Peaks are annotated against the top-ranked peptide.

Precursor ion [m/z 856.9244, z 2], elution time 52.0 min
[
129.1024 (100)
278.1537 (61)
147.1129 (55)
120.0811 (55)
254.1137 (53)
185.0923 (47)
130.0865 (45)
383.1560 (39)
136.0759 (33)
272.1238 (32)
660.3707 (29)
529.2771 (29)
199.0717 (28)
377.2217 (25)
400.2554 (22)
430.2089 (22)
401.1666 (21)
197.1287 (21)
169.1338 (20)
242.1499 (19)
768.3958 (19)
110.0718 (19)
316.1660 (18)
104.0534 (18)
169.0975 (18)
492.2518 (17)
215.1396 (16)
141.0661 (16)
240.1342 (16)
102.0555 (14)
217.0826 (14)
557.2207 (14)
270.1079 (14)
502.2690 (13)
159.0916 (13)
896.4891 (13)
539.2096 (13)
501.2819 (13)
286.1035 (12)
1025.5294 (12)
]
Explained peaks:
102.0555 → imm E
104.0534 → imm M
129.1024 → y_1-H2O
130.0865 → y_1-NH3
136.0759 → imm Y
147.1129 → y_1
185.0923 → b_2
199.0717 → int. SE-H2O
217.0826 → int. SE
254.1137 → b_3-H2O
272.1238 → b_3
278.1537 → y_2
377.2217 → y_3
383.1560 → b_4-H2O
401.1666 → b_4
492.2518 → y_4
557.2207 → b_6-H2O
768.3958 → y_6
896.4891 → y_7
1025.5294 → y_8
Possible identities:
1) [Acetyl]-AASESSLEKLYDVMK (confidence 0.99)
Modifications: acetylation on the N-terminus
Matched intensity: 62%
Backbone bonds with an ion: 10 of 14
Order not shown by the fragments: A1-A2, S5-L7, L10-Y11

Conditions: Sample organism: Macrostomum lignano. Protease: trypsin. For these measurements the instrument was Q Exactive and fragmentation was done by HCD.